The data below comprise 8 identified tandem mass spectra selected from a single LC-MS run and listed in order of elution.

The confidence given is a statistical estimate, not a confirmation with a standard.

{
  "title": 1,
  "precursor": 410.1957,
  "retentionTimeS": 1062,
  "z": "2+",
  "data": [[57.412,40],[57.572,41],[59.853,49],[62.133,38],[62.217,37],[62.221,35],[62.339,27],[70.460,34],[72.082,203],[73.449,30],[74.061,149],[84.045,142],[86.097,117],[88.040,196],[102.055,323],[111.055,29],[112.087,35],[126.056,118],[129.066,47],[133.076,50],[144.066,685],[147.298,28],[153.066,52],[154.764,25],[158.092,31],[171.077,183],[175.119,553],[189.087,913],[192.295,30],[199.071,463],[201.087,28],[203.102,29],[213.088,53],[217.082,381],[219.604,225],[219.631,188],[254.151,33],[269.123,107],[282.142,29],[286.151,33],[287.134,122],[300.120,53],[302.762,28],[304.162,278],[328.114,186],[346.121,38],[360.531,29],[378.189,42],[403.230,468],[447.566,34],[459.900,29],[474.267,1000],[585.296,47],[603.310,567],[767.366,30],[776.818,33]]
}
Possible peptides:
1. DTEAVER 98%
Chemical formula: C32H54N10O15; Bond coverage: 5 of 6; Residues the ladder does not order: D1-T2
Peak assignments:
Imm-V	72.08
Imm-T	74.06
Imm-E-H2O	84.05
a1	88.04
Imm-E	102.06
Imm-R-NH3	112.09
y1-NH3	158.09
y1	175.12
a2	189.09
b2-H2O	199.07
internal EA	201.09
b2	217.08
y2-H2O	286.15
y2-NH3	287.13
y2	304.16
b3-H2O	328.11
b3	346.12
y3	403.23
y4	474.27
y5-H2O	585.30
y5	603.31

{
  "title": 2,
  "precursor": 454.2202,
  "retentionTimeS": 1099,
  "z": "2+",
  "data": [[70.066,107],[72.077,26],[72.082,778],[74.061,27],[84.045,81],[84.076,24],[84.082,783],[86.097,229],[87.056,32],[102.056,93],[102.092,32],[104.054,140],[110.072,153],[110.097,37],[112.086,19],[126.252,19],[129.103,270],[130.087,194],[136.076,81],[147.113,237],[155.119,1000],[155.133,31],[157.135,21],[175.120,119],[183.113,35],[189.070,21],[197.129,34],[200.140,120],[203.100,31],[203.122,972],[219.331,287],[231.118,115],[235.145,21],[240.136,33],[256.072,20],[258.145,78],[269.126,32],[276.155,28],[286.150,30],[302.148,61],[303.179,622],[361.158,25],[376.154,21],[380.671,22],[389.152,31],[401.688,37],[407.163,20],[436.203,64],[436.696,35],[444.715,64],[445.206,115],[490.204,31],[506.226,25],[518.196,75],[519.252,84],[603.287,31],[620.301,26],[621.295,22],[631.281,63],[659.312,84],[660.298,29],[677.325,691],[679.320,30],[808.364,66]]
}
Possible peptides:
1. VMGTTDQR 99%
Chemical formula: C35H62N12O14S; Bond coverage: 6 of 7; Protein's organism: Drosophila melanogaster; Residues the ladder does not order: T5-D6
Peak assignments:
Imm-V	72.08
Imm-T	74.06
Imm-Q-NH3	84.05
Imm-M	104.05
Imm-R-NH3	112.09
y1	175.12
internal MG	189.07
a2	203.12
b2	231.12
y2-NH3	286.15
y2	303.18
y4	519.25
y5	620.30
y6-H2O	659.31
y6-NH3	660.30
y6	677.33
y7	808.36

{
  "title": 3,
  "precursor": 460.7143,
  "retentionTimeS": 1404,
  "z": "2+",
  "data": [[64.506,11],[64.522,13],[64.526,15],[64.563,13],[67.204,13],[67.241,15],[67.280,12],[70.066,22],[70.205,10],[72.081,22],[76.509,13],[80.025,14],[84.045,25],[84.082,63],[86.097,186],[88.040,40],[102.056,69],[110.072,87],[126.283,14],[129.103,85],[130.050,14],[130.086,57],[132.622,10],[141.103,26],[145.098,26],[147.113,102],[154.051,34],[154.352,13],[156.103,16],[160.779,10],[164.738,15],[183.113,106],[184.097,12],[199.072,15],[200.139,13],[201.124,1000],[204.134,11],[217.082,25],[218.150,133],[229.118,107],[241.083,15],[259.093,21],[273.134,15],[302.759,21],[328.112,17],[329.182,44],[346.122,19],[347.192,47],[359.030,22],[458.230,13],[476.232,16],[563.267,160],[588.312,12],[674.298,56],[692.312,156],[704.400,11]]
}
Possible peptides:
1. DLESEEAK 99%
Chemical formula: C37H61N9O18; Bond coverage: 6 of 7; Protein's organism: Drosophila melanogaster; Residues the ladder does not order: D1-L2
Peak assignments:
Imm-E-H2O	84.05
Imm-K-NH3	84.08
Imm-L/I	86.10
a1	88.04
Imm-E	102.06
y1-H2O	129.10
y1-NH3	130.09
y1	147.11
internal ES-H2O	199.07
y2-H2O	200.14
a2	201.12
internal ES	217.08
y2	218.15
b2	229.12
internal EE-H2O	241.08
internal EE	259.09
y5-H2O++	273.13
internal ESE-H2O	328.11
y3-H2O	329.18
internal ESE	346.12
y3	347.19
y4-H2O	458.23
y4	476.23
y5	563.27
y6-H2O	674.30
y6	692.31

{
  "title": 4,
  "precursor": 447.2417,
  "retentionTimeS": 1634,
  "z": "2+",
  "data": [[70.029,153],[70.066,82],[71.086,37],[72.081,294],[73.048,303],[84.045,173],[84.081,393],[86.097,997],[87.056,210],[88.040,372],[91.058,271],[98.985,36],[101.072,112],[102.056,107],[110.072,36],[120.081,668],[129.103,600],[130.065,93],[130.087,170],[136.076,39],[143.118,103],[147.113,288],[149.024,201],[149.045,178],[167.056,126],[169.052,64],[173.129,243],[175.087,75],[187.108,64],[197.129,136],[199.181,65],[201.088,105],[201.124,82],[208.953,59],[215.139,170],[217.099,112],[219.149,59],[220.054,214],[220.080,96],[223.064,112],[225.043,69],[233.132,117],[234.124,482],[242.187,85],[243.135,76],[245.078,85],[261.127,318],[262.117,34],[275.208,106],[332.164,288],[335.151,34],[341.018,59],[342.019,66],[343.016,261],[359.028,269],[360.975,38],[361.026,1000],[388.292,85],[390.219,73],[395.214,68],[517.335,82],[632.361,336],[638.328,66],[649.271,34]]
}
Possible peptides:
1. NFDELKK 99%
Chemical formula: C40H64N10O13; Bond coverage: 6 of 6; Protein's organism: Drosophila melanogaster; Residues the ladder does not order: none
Peak assignments:
Imm-E-H2O	84.05
Imm-K-NH3	84.08
Imm-L/I	86.10
a1	87.06
Imm-D	88.04
Imm-E	102.06
Imm-F	120.08
y1-H2O	129.10
y1-NH3	130.09
y1	147.11
a2	234.12
b2	262.12
y2	275.21
y3	388.29
y6++	390.22
y4	517.34
y5	632.36

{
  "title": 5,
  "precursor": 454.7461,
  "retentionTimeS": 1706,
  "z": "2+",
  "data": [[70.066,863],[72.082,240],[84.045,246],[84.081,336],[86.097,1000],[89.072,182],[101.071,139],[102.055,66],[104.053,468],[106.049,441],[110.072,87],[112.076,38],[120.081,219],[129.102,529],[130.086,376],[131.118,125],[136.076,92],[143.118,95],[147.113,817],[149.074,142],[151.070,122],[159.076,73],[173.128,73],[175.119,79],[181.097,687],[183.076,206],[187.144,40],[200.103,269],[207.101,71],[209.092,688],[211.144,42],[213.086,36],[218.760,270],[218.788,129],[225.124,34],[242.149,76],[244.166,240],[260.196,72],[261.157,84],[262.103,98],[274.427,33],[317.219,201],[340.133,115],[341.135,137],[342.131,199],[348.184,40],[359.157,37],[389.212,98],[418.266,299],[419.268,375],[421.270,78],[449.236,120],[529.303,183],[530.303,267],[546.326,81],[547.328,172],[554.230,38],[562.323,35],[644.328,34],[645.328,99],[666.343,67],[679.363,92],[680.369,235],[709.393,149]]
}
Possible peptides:
1. AQFITSNK 99%
Chemical formula: C40H65N11O13; Bond coverage: 6 of 7; Residues the ladder does not order: A1-Q2
Peak assignments:
Imm-Q-NH3	84.05
Imm-K-NH3	84.08
Imm-L/I	86.10
Imm-Q	101.07
Imm-F	120.08
y1-H2O	129.10
y1-NH3	130.09
y1	147.11
b2-NH3	183.08
b2	200.10
y4++	225.12
y2	261.16
y3	348.18
y4	449.24
y5	562.32
y6	709.39

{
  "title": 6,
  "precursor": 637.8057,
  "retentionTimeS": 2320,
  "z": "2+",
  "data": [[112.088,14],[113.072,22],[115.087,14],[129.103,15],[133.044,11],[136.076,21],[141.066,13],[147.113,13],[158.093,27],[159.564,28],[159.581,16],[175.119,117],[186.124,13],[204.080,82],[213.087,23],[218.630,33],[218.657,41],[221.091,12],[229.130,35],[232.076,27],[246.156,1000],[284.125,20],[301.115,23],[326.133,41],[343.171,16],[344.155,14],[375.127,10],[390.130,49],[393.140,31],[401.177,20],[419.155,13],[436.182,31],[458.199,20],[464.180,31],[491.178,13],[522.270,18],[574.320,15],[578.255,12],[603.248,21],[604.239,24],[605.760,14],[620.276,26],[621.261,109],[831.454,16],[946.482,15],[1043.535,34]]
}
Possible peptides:
1. C[+57.0215]APDASVIEQGK 90%
Chemical formula: C52H87N15O20S; Bond coverage: 5 of 11; Protein's organism: Drosophila melanogaster; Residues the ladder does not order: C1-A2, A5-V7, I8-G11
Peak assignments:
y1-H2O	129.10
a1	133.04
y1	147.11
y2-H2O	186.12
a2	204.08
b2	232.08
y10++	522.27
y5	574.32
y8	831.45
y9	946.48
y10	1043.54

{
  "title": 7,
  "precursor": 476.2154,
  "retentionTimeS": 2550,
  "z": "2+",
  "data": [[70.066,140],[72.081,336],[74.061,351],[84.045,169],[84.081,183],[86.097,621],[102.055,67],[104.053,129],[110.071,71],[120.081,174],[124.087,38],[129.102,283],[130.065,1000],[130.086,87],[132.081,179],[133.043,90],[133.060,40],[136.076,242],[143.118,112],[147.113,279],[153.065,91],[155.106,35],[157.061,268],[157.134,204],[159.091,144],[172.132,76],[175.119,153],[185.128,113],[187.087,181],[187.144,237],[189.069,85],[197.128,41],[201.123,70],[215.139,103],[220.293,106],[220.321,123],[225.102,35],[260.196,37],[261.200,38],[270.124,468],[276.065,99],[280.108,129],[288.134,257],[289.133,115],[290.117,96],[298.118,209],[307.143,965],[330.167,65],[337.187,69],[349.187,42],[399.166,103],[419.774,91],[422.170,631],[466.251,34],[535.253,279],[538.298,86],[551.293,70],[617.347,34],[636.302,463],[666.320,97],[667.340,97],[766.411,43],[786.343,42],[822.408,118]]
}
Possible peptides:
1. EWTLDC[+57.0215]K 98%
Chemical formula: C41H62N10O14S; Bond coverage: 5 of 6; Protein's organism: Drosophila melanogaster; Residues the ladder does not order: E1-W2
Peak assignments:
Imm-T	74.06
Imm-E-H2O	84.05
Imm-K-NH3	84.08
Imm-L/I	86.10
a1	102.06
y1-H2O	129.10
y1-NH3	130.09
Imm-C(cam)	133.04
y1	147.11
Imm-W	159.09
a2	288.13
y2-H2O	289.13
y2-NH3	290.12
b2-H2O	298.12
y2	307.14
internal TLD	330.17
b3-H2O	399.17
y3	422.17
y4	535.25
y5	636.30

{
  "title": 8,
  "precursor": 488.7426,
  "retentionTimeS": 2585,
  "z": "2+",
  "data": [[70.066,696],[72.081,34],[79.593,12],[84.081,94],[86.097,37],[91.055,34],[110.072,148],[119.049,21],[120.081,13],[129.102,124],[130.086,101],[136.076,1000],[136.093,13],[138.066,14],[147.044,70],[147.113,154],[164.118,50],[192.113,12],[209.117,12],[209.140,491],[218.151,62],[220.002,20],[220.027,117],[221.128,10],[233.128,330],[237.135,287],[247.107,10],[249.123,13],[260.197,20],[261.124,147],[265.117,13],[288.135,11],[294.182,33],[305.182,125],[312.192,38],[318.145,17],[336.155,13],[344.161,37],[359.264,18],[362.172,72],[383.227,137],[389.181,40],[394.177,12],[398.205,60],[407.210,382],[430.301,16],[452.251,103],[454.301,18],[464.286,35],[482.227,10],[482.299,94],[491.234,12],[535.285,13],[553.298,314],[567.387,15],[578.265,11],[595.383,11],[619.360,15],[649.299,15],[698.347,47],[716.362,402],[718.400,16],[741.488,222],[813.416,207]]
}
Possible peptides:
1. YPYTFSAK 99%
Chemical formula: C48H65N9O13; Bond coverage: 7 of 7; Protein's organism: Drosophila melanogaster; Residues the ladder does not order: none
Peak assignments:
Imm-P	70.07
Imm-K-NH3	84.08
Imm-F	120.08
y1-H2O	129.10
y1-NH3	130.09
Imm-Y	136.08
y1	147.11
y2	218.15
internal TF-CO	221.13
a2	233.13
internal YT-H2O	247.11
internal TF	249.12
b2	261.12
internal YT	265.12
y3	305.18
internal TFS-H2O	318.15
internal TFS	336.16
internal PYT-H2O	344.16
internal PYT	362.17
y7-H2O++	398.21
y7++	407.21
y4	452.25
y5-H2O	535.29
y5	553.30
y6-H2O	698.35
y6	716.36
y7	813.42

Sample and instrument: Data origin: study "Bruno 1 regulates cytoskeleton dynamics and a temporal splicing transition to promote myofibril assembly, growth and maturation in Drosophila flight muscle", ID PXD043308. Sample origin: Drosophila melanogaster. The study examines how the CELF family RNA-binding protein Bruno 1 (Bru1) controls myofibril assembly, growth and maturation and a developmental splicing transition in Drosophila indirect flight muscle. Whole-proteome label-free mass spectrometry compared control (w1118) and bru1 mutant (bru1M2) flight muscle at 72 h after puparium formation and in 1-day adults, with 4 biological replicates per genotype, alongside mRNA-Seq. Sample conditions: material: flight muscle. Proteins were proteolysed with trypsin. Tandem mass spectra were obtained on Q Exactive HF by means of HCD fragmentation.